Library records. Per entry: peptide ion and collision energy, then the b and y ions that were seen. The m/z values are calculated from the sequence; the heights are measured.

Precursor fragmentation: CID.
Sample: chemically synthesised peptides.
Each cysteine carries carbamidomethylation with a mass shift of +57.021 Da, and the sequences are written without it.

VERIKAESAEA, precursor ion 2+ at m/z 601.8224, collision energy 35
mz=219.098 int=3 "y2"
mz=229.118 int=4 "b2"
mz=290.135 int=1 "y3"
mz=349.221 int=2 "b6++"
mz=377.167 int=4 "y4"
mz=385.219 int=11 "b3"
mz=413.743 int=6 "b7++"
mz=457.259 int=16 "b8++"
mz=487.767 int=29 "y9++"
mz=492.777 int=30 "b9++"
mz=498.303 int=15 "b4"
mz=506.209 int=7 "y5"
mz=552.288 int=11 "y10++"
mz=557.299 int=100 "b10++"
mz=577.246 int=11 "y6"
mz=626.398 int=33 "b5"
mz=697.436 int=14 "b6"
mz=705.341 int=6 "y7"
mz=818.425 int=5 "y8"
mz=826.478 int=34 "b7"
mz=913.510 int=11 "b8"
mz=974.527 int=3 "y9"
mz=984.547 int=19 "b9"

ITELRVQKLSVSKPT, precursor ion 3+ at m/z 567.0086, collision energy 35
mz=215.139 int=6 "b2"
mz=217.118 int=14 "y2"
mz=344.182 int=2 "b3"
mz=345.213 int=3 "y3"
mz=356.721 int=2 "b6++"
mz=366.219 int=3 "y7++"
mz=420.751 int=3 "b7++"
mz=430.266 int=5 "y8++"
mz=432.245 int=6 "y4"
mz=457.266 int=3 "b4"
mz=484.798 int=14 "b8++"
mz=494.295 int=6 "y9++"
mz=531.314 int=12 "y5"
mz=541.340 int=45 "b9++"
mz=543.830 int=8 "y10++"
mz=584.856 int=9 "b10++"
mz=613.367 int=5 "b5"
mz=618.346 int=30 "y6"
mz=621.880 int=5 "y11++"
mz=634.390 int=11 "b11++"
mz=677.906 int=3 "b12++"
mz=678.422 int=21 "y12++"
mz=712.435 int=13 "b6"
mz=731.430 int=22 "y7"
mz=741.954 int=83 "b13++"
mz=742.943 int=100 "y13++"
mz=790.480 int=36 "b14++"
mz=793.467 int=66 "y14++"
mz=840.494 int=14 "b7"
mz=859.525 int=3 "y8"
mz=968.589 int=9 "b8"
mz=1081.673 int=1 "b9"

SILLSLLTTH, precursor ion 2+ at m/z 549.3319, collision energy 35
mz=156.077 int=1 "y1"
mz=201.123 int=25 "b2"
mz=257.124 int=9 "y2"
mz=314.207 int=44 "b3"
mz=358.172 int=62 "y3"
mz=427.292 int=36 "b4"
mz=449.274 int=31 "y8++"
mz=471.256 int=48 "y4"
mz=505.816 int=1 "y9++"
mz=514.324 int=17 "b5"
mz=584.340 int=31 "y5"
mz=627.408 int=24 "b6"
mz=671.372 int=100 "y6"
mz=740.492 int=44 "b7"
mz=784.456 int=55 "y7"
mz=841.539 int=9 "b8"
mz=897.540 int=100 "y8"

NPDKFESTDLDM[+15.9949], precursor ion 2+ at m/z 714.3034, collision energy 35
mz=212.103 int=1 "b2"
mz=281.080 int=30 "y2"
mz=327.130 int=3 "b3"
mz=394.164 int=12 "y3"
mz=455.225 int=15 "b4"
mz=460.211 int=1 "b8++"
mz=509.191 int=26 "y4"
mz=517.725 int=4 "b9++"
mz=574.267 int=4 "b10++"
mz=602.293 int=16 "b5"
mz=608.756 int=4 "y10++"
mz=610.239 int=20 "y5"
mz=631.780 int=36 "b11++"
mz=657.282 int=50 "y11++"
mz=697.271 int=100 "y6"
mz=731.336 int=64 "b6"
mz=818.368 int=18 "b7"
mz=826.313 int=13 "y7"
mz=919.416 int=30 "b8"
mz=973.382 int=17 "y8"
mz=1034.443 int=24 "b9"
mz=1101.477 int=12 "y9"
mz=1147.527 int=49 "b10"
mz=1216.504 int=7 "y10"
mz=1262.554 int=34 "b11"

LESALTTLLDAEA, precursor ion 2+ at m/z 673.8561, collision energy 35
mz=405.162 int=20 "y4"
mz=514.287 int=32 "b5"
mz=518.246 int=72 "y5"
mz=615.335 int=64 "b6"
mz=631.330 int=64 "y6"
mz=716.383 int=64 "b7"
mz=732.377 int=28 "y7"
mz=829.467 int=100 "b8"
mz=833.425 int=32 "y8"
mz=942.551 int=44 "b9"
mz=1057.578 int=12 "b10"
mz=1128.615 int=16 "b11"

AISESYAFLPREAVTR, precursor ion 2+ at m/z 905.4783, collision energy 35
mz=276.167 int=3 "y2"
mz=375.235 int=7 "y3"
mz=401.203 int=4 "b4"
mz=446.272 int=39 "y4"
mz=471.280 int=4 "y8++"
mz=488.235 int=4 "b5"
mz=544.814 int=10 "y9++"
mz=575.315 int=16 "y5"
mz=580.333 int=10 "y10++"
mz=618.325 int=2 "b11++"
mz=651.298 int=4 "b6"
mz=661.864 int=18 "y11++"
mz=682.846 int=1 "b12++"
mz=705.380 int=100 "y12++"
mz=718.364 int=2 "b13++"
mz=722.336 int=7 "b7"
mz=731.416 int=3 "y6"
mz=767.899 int=6 "b14++"
mz=769.902 int=22 "y13++"
mz=813.418 int=33 "y14++"
mz=818.422 int=2 "b15++"
mz=828.469 int=30 "y7"
mz=869.404 int=13 "b8"
mz=941.553 int=11 "y8"
mz=982.488 int=4 "b9"
mz=1088.621 int=8 "y9"
mz=1159.658 int=7 "y10"
mz=1235.642 int=10 "b11"
mz=1322.722 int=3 "y11"
mz=1364.684 int=42 "b12"
mz=1409.754 int=3 "y12"
mz=1435.722 int=7 "b13"
mz=1534.790 int=12 "b14"
mz=1635.838 int=27 "b15"

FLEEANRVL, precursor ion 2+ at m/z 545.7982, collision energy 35
mz=231.170 int=6 "y2"
mz=261.160 int=22 "b2"
mz=387.271 int=6 "y3"
mz=390.202 int=8 "b3"
mz=415.722 int=8 "y7++"
mz=430.717 int=30 "b7++"
mz=472.264 int=5 "y8++"
mz=480.251 int=100 "b8++"
mz=501.314 int=19 "y4"
mz=519.245 int=9 "b4"
mz=572.352 int=17 "y5"
mz=590.282 int=7 "b5"
mz=701.394 int=20 "y6"
mz=704.325 int=2 "b6"
mz=830.437 int=52 "y7"
mz=860.426 int=20 "b7"
mz=943.521 int=2 "y8"
mz=959.495 int=12 "b8"

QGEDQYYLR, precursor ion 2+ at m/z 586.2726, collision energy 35
mz=175.119 int=9 "y1"
mz=288.203 int=48 "y2"
mz=315.130 int=6 "b3"
mz=429.211 int=6 "y6++"
mz=430.157 int=18 "b4"
mz=451.266 int=100 "y3"
mz=493.733 int=15 "y7++"
mz=522.243 int=6 "y8++"
mz=558.215 int=12 "b5"
mz=614.330 int=91 "y4"
mz=721.279 int=6 "b6"
mz=742.388 int=45 "y5"
mz=857.415 int=24 "y6"
mz=884.342 int=9 "b7"
mz=986.458 int=6 "y7"
mz=997.426 int=6 "b8"
mz=1043.479 int=6 "y8"

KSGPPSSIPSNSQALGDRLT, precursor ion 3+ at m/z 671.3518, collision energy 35
mz=233.150 int=2 "y2"
mz=370.208 int=1 "b4"
mz=377.708 int=2 "b8++"
mz=389.251 int=6 "y3"
mz=426.235 int=3 "b9++"
mz=437.243 int=2 "y8++"
mz=467.261 int=1 "b5"
mz=469.751 int=2 "b10++"
mz=480.759 int=4 "y9++"
mz=504.278 int=15 "y4"
mz=526.772 int=3 "b11++"
mz=537.781 int=2 "y10++"
mz=554.293 int=3 "b6"
mz=561.299 int=85 "y5"
mz=570.288 int=20 "b12++"
mz=581.297 int=2 "y11++"
mz=629.823 int=54 "y12++"
mz=634.318 int=15 "b13++"
mz=641.325 int=8 "b7"
mz=674.383 int=34 "y6"
mz=686.365 int=4 "y13++"
mz=726.378 int=64 "b15++"
mz=729.881 int=2 "y14++"
mz=745.420 int=36 "y7"
mz=754.409 int=79 "b8"
mz=773.397 int=2 "y15++"
mz=812.402 int=12 "b17++"
mz=821.923 int=2 "y16++"
mz=851.462 int=1 "b9"
mz=870.450 int=4 "y17++"
mz=873.479 int=7 "y8"
mz=890.453 int=100 "b18++"
mz=898.961 int=3 "y18++"
mz=938.494 int=7 "b10"
mz=942.477 int=3 "y19++"
mz=946.995 int=90 "b19++"
mz=960.511 int=4 "y9"
mz=1052.537 int=4 "b11"
mz=1139.569 int=4 "b12"
mz=1258.639 int=5 "y12"

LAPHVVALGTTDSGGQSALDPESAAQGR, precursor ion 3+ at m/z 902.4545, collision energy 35
mz=282.181 int=2 "b3"
mz=360.199 int=5 "y3"
mz=401.253 int=2 "b8++"
mz=408.204 int=6 "y8++"
mz=419.240 int=3 "b4"
mz=431.236 int=4 "y4"
mz=465.717 int=2 "y9++"
mz=502.273 int=4 "y5"
mz=518.309 int=3 "b5"
mz=522.259 int=2 "y10++"
mz=589.305 int=9 "y6"
mz=601.294 int=3 "y12++"
mz=617.377 int=5 "b6"
mz=631.841 int=3 "b13++"
mz=660.351 int=3 "b14++"
mz=665.323 int=2 "y13++"
mz=688.414 int=10 "b7"
mz=693.834 int=2 "y14++"
mz=718.348 int=7 "y7"
mz=722.345 int=6 "y15++"
mz=752.891 int=20 "b16++"
mz=765.861 int=6 "y16++"
mz=796.407 int=15 "b17++"
mz=801.498 int=12 "b8"
mz=815.401 int=79 "y8"
mz=823.374 int=24 "y17++"
mz=831.926 int=41 "b18++"
mz=858.520 int=11 "b9"
mz=873.898 int=7 "y18++"
mz=888.468 int=39 "b19++"
mz=924.422 int=4 "y19++"
mz=930.428 int=49 "y9"
mz=945.981 int=100 "b20++"
mz=952.933 int=8 "y20++"
mz=959.567 int=7 "b10"
mz=994.508 int=4 "b21++"
mz=1009.475 int=9 "y21++"
mz=1043.512 int=34 "y10"
mz=1044.993 int=20 "y22++"
mz=1059.029 int=8 "b22++"
mz=1060.615 int=3 "b11"
mz=1094.527 int=6 "y23++"
mz=1102.545 int=4 "b23++"
mz=1114.549 int=12 "y11"
mz=1138.064 int=3 "b24++"
mz=1144.062 int=4 "y24++"
mz=1173.582 int=10 "b25++"
mz=1175.642 int=7 "b12"
mz=1201.581 int=15 "y12"
mz=1237.612 int=12 "b26++"
mz=1262.674 int=3 "b13"
mz=1266.122 int=5 "b27++"
mz=1319.695 int=3 "b14"
mz=1376.717 int=2 "b15"
mz=1443.682 int=2 "y15"
mz=1504.775 int=3 "b16"

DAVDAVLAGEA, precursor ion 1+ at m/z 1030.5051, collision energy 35
mz=460.240 int=2 "y5"
mz=472.204 int=2 "b5"
mz=571.272 int=9 "b6"
mz=684.356 int=16 "b7"
mz=745.373 int=1 "y8"
mz=755.393 int=44 "b8"
mz=812.415 int=23 "b9"
mz=941.457 int=100 "b10"

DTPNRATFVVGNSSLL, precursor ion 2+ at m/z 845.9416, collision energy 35
mz=245.186 int=1 "y2"
mz=332.218 int=3 "y3"
mz=419.250 int=3 "y4"
mz=501.754 int=2 "b9++"
mz=533.293 int=3 "y5"
mz=551.288 int=3 "b10++"
mz=579.799 int=1 "b11++"
mz=584.279 int=4 "b5"
mz=590.314 int=29 "y6"
mz=632.356 int=2 "y12++"
mz=636.820 int=4 "b12++"
mz=655.316 int=8 "b6"
mz=680.336 int=11 "b13++"
mz=689.383 int=39 "y7"
mz=723.852 int=16 "b14++"
mz=737.904 int=50 "y14++"
mz=756.363 int=17 "b7"
mz=780.394 int=36 "b15++"
mz=788.451 int=49 "y8"
mz=903.432 int=25 "b8"
mz=935.520 int=12 "y9"
mz=1002.500 int=59 "b9"
mz=1036.567 int=4 "y10"
mz=1101.569 int=100 "b10"
mz=1107.604 int=2 "y11"
mz=1158.590 int=7 "b11"
mz=1272.633 int=9 "b12"
mz=1359.665 int=5 "b13"
mz=1446.697 int=4 "b14"